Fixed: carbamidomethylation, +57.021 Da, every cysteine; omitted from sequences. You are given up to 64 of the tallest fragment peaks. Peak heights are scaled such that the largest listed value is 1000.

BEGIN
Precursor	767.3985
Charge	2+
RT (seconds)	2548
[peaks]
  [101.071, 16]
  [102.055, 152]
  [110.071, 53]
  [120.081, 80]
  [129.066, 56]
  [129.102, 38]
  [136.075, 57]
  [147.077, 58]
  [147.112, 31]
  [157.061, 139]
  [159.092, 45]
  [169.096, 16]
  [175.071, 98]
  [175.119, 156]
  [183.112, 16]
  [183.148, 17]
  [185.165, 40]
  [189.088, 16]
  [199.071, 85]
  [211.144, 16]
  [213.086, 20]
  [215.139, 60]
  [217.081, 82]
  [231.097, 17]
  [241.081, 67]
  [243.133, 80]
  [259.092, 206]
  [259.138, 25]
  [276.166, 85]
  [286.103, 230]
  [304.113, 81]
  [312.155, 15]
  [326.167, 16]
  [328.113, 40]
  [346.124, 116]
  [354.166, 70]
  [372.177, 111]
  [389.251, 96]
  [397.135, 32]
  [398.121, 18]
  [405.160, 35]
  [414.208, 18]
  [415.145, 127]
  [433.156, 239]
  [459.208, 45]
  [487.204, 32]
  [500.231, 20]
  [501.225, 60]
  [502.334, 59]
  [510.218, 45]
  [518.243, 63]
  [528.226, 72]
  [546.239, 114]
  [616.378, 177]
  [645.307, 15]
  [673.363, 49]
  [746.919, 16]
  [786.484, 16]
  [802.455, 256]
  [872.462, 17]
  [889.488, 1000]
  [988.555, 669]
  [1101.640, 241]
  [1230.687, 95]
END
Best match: SSEELVSWNLLTR 99%
Mods: none
Theoretical neutral mass: 1532.7835 Da
Error: -0.7 ppm
Share of listed intensity explained: 87%
Bond coverage: 11 of 12
Source protein: Glycerol-3-phosphate acyltransferase 3 (GPAT3, Q53EU6)
Taxon: Homo sapiens
Neutral mass: 1532.782 Da
Matched peaks:
102.055 → Imm-E
147.077 → a2
157.061 → b2-H2O
159.092 → Imm-W
175.071 → b2
175.119 → y1
189.088 → internal-SE-CO
199.071 → internal-SE-H2O
215.139 → internal-LT
217.081 → internal-SE
231.097 → internal-EE-CO
241.081 → internal-EE-H2O
243.133 → internal-EL
259.092 → internal-EE
259.138 → y2-NH3
276.166 → y2
286.103 → b3-H2O
304.113 → b3
328.113 → internal-SEE-H2O
346.124 → internal-SEE
354.166 → internal-EEL-H2O
372.177 → internal-EEL
389.251 → y3
405.160 → a4
415.145 → b4-H2O
433.156 → b4
459.208 → internal-SEEL
502.334 → y4
518.243 → a5
528.226 → b5-H2O
546.239 → b5
616.378 → y5
645.307 → b6
802.455 → y6
872.462 → y7-NH3
889.488 → y7
988.555 → y8
1101.640 → y9
1230.687 → y10

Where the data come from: Organism(s): Homo sapiens. Conditions of this sample: run type: fraction series; strain: MHCC97H; material: cells; health: hepatocellular carcinoma; method: Q Exactive, data-dependent LC-MS/MS. The peptide ions were fragmented by HCD.